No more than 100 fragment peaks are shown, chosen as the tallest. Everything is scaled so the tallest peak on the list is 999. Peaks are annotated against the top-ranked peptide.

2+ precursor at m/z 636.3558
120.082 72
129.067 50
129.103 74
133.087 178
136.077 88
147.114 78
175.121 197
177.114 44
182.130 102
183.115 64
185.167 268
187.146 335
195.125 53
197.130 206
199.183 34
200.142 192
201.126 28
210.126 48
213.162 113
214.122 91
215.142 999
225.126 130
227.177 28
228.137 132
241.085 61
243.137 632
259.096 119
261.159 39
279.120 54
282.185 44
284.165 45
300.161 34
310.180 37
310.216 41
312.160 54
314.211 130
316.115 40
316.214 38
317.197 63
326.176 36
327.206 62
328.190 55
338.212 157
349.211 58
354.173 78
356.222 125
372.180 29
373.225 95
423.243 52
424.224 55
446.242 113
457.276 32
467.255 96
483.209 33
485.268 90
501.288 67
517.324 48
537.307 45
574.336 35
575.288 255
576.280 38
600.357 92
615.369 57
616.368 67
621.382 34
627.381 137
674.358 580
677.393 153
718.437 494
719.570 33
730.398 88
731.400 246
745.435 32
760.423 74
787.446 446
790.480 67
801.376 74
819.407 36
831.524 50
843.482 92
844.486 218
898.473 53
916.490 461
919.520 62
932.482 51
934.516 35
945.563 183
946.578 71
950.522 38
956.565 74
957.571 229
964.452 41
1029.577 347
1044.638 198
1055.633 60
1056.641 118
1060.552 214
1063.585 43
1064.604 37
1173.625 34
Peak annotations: y1 175.121, a2 215.142, b2-18 225.126, b2 243.137, y3 317.197, b3-18 338.212, b3 356.222, y4 446.242, a4 457.276, b4-18 467.255, b4 485.268, y5 575.288, y6 674.358, y7 787.446, y8-18 898.473, y8 916.490, y9 1029.577
Potential peptides:
* EILEIVEEAAR - very strong, 99%
Modified residues: none | Monoisotopic mass: 1270.6769 Da | Backbone bonds with an ion: 8 of 10 | Precursor neutral mass: 1270.697 Da

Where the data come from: The enzyme used for digestion was trypsin. Spectra were recorded on Orbitrap Fusion using HCD fragmentation.